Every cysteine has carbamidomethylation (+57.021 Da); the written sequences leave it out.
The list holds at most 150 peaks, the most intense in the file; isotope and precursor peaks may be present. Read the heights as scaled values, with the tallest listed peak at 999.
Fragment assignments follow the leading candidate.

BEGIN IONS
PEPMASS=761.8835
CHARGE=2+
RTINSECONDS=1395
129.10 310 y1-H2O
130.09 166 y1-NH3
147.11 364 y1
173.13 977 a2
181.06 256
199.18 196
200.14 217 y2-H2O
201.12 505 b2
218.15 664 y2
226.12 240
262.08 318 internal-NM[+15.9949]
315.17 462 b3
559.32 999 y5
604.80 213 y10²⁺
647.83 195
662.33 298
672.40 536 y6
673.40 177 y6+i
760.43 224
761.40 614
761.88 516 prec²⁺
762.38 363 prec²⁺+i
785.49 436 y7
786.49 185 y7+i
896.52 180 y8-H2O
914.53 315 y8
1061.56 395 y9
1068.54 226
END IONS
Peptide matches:
  TVNM[+15.9949]M[+15.9949]ELINNIAK (99%)
Molecular formula: C63H111N17O22S2
Error: -0.4 ppm
Matched intensity: 79%

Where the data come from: Conditions of this sample: material: biological traces on historical clothing; extract: SDS-PAGE single band, trypsin digest. Peptides were generated by digestion with trypsin. The mass spectrometer used for acquisition was Orbitrap Astral.